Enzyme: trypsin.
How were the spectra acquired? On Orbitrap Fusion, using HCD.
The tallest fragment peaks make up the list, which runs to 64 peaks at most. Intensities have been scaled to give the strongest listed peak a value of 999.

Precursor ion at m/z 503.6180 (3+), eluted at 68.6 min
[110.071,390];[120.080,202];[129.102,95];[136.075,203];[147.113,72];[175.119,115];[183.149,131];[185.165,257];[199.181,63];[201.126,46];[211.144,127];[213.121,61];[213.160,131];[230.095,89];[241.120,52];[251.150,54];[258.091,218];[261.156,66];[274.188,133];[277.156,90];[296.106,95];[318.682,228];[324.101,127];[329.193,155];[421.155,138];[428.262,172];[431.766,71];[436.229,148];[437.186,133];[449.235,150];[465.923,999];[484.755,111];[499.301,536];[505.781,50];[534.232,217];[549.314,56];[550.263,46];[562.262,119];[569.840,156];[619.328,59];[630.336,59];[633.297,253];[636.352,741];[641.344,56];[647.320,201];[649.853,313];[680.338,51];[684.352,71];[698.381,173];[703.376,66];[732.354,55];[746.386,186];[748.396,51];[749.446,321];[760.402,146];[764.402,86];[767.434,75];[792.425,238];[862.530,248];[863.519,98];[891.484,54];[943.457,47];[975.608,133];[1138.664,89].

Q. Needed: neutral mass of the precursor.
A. From (m/z − 1.00728) × 3 we get 1507.832 Da.

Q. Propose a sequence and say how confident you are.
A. LPC[Carbamidomethyl]YLIIHAVGPR 99%

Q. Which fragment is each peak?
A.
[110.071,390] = immonium H;[120.080,202] = ?;[129.102,95] = ?;[136.075,203] = immonium Y;[147.113,72] = ?;[175.119,115] = y1;[183.149,131] = a2;[185.165,257] = ?;[199.181,63] = ?;[201.126,46] = ?;[211.144,127] = b2;[213.121,61] = ?;[213.160,131] = ?;[230.095,89] = internal PC[Carbamidomethyl]-CO;[241.120,52] = ?;[251.150,54] = internal IH;[258.091,218] = internal PC[Carbamidomethyl];[261.156,66] = ?;[274.188,133] = ?;[277.156,90] = internal YL;[296.106,95] = internal C[Carbamidomethyl]Y-CO;[318.682,228] = y6^2;[324.101,127] = internal C[Carbamidomethyl]Y;[329.193,155] = y3;[421.155,138] = internal PC[Carbamidomethyl]Y;[428.262,172] = y4;[431.766,71] = y8^2;[436.229,148] = ?;[437.186,133] = internal C[Carbamidomethyl]YL;[449.235,150] = ?;[465.923,999] = y12^3;[484.755,111] = ?;[499.301,536] = y5;[505.781,50] = b8^2;[534.232,217] = b4;[549.314,56] = ?;[550.263,46] = ?;[562.262,119] = ?;[569.840,156] = y10^2;[619.328,59] = y6-NH3;[630.336,59] = ?;[633.297,253] = ?;[636.352,741] = y6;[641.344,56] = y11-NH3^2;[647.320,201] = b5;[649.853,313] = y11^2;[680.338,51] = ?;[684.352,71] = ?;[698.381,173] = y12^2;[703.376,66] = ?;[732.354,55] = ?;[746.386,186] = ?;[748.396,51] = ?;[749.446,321] = y7;[760.402,146] = b6;[764.402,86] = ?;[767.434,75] = ?;[792.425,238] = ?;[862.530,248] = y8;[863.519,98] = ?;[891.484,54] = ?;[943.457,47] = ?;[975.608,133] = y9;[1138.664,89] = y10.
Probable co-eluting peptide: RFEEALQSIFNR (3+), giving y3 436.229, y4 549.314, b4 562.262, b5 633.297, b6 746.386, y6 764.402